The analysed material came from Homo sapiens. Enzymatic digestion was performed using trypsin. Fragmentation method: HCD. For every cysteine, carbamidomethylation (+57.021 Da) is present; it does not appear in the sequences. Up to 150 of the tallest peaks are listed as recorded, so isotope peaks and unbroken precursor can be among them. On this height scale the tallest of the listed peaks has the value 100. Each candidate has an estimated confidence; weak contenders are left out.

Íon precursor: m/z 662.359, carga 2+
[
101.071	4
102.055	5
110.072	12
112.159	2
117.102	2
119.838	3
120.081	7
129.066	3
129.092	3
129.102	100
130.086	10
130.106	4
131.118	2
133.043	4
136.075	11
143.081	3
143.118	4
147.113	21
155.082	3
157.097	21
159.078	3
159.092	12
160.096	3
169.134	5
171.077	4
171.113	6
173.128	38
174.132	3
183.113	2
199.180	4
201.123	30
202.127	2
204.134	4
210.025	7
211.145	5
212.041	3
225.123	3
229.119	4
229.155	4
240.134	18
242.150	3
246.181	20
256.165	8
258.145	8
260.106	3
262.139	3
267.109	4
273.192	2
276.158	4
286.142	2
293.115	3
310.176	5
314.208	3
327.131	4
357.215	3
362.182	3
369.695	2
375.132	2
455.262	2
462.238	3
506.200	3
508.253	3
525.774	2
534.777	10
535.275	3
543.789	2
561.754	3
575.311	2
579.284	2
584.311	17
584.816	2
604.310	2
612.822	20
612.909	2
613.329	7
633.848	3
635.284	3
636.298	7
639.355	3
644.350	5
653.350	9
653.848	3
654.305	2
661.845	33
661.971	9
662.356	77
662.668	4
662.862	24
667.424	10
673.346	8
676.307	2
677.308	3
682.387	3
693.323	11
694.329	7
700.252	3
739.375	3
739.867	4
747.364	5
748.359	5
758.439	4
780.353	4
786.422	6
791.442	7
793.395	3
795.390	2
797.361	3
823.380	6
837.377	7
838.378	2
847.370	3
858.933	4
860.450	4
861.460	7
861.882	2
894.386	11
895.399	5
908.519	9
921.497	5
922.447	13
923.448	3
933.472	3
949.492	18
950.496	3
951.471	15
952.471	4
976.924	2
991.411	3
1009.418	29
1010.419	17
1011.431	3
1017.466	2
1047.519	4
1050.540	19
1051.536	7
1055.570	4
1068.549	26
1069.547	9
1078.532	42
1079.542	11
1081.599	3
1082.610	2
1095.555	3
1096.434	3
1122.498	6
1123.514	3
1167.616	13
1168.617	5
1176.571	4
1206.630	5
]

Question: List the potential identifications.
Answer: GVVCTRIYEKV (0.99)

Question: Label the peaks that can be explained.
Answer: {"246.18": "y(2)", "908.52": "y(7)", "1068.55": "y(8)", "534.78": "y(8)^2", "1167.62": "y(9)", "584.31": "y(9)^2", "633.85": "y(10)^2", "157.10": "b(2)", "256.17": "b(3)", "673.35": "b(6)", "786.42": "b(7)", "949.49": "b(8)", "1078.53": "b(9)", "1206.63": "b(10)", "229.16": "y(2)-NH3", "357.22": "y(3)-H2O", "1050.54": "y(8)-H2O", "525.77": "y(8)-H2O^2", "575.31": "y(9)-H2O^2", "129.10": "a(2)", "921.50": "a(8)", "653.35": "prec-H2O^2", "662.36": "prec^2", "240.13": "int EK-H2O", "258.15": "int EK", "260.11": "int VC", "293.12": "int YE", "102.06": "immonium E", "133.04": "immonium C(cam)", "136.08": "immonium Y", "130.11": "a(2) isotope", "535.28": "y(8)^2 isotope", "584.82": "y(9)^2 isotope", "653.85": "prec-H2O^2 isotope", "662.86": "prec^2 isotope", "950.50": "b(8) isotope", "1051.54": "y(8)-H2O isotope", "1069.55": "y(8) isotope", "1079.54": "b(9) isotope", "1168.62": "y(9) isotope"}

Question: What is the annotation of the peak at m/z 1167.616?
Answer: At m/z 1167.616 the ion is y(9), which denotes the last 9 residues (VCTRIYEKV), charge 1+.

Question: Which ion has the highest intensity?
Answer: The signal at m/z 129.102 corresponds to a(2), namely the first 2 residues (GV), charge 1+, minus CO.

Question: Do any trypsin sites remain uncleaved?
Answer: Missed after R6 and K10; count 2.

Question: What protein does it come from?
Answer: Myelin P2 protein (PMP2, P02689), residues 122 to 132.